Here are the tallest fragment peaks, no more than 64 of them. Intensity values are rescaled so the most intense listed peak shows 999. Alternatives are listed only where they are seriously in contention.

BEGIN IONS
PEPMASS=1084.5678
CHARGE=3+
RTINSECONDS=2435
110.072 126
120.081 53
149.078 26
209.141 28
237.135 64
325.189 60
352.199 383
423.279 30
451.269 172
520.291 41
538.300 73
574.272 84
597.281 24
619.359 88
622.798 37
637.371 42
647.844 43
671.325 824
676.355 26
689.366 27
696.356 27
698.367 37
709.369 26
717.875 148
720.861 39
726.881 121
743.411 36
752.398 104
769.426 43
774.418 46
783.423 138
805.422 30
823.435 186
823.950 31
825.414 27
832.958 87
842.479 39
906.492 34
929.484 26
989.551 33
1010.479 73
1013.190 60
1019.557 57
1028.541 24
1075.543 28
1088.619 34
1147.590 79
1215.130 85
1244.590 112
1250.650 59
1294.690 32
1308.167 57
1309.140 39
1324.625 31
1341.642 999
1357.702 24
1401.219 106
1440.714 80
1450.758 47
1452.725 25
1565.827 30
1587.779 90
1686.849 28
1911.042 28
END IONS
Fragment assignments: imm. H = 110.07, imm. F = 120.08, int. HV-CO = 209.14, int. HV = 237.14, int. PVQ = 325.19, b3 = 352.20, b4 = 451.27, b5-H2O = 520.29, b5 = 538.30, y10 2+ = 574.27, y5 = 597.28, b6-H2O = 619.36, y11 2+ = 622.80, b6 = 637.37, b12 2+ = 647.84, y12 2+ = 671.33, b13-H2O 2+ = 689.37, y6 = 696.36, b13 2+ = 698.37, b14-H2O 2+ = 717.88, y13 2+ = 720.86, b14 2+ = 726.88, b7 = 752.40, b15-H2O 2+ = 774.42, b15 2+ = 783.42, b8-H2O = 805.42, b8 = 823.44, b16-H2O 2+ = 823.95, b16 2+ = 832.96, b17 2+ = 906.49, y9 = 1010.48, y28 3+ = 1013.19, b10 = 1019.56, y22 2+ = 1215.13, y11 = 1244.59, y23 2+ = 1250.65, b12 = 1294.69, y24 2+ = 1308.17, y12-NH3 = 1324.63, y12 = 1341.64, y25 2+ = 1357.70, y26 2+ = 1401.22, y13 = 1440.71, y27 2+ = 1450.76, b15 = 1565.83, y14 = 1587.78, y15 = 1686.85, b18 = 1911.04
Proposed peptide: TLHVSVDAPVQFTGLVFVPPHGQEVFSMGR 99%
Modifications: none; Molecular formula: C149H227N39O41S; Calculated mass: 3250.6597 Da; Matched intensity: 91%; Cleavages seen: 20 of 29; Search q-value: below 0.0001; Source protein: Chaperone protein HtpG (htpG, Q728G0); Protein's organism: Nitratidesulfovibrio vulgaris; Observed mass: 3250.682 Da

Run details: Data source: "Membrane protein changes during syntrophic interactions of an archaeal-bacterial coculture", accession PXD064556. The study's record names Nitratidesulfovibrio vulgaris str. Hildenborough and Methanococcus maripaludis S2. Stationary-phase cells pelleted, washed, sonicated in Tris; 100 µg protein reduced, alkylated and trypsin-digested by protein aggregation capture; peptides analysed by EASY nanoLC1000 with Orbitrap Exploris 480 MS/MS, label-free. Sample details: material: whole cells; medium: CCMA medium, anaerobic, 37 °C; time: stationary phase. Protease: trypsin. Fragmentation by HCD; spectra measured on Orbitrap Exploris 480.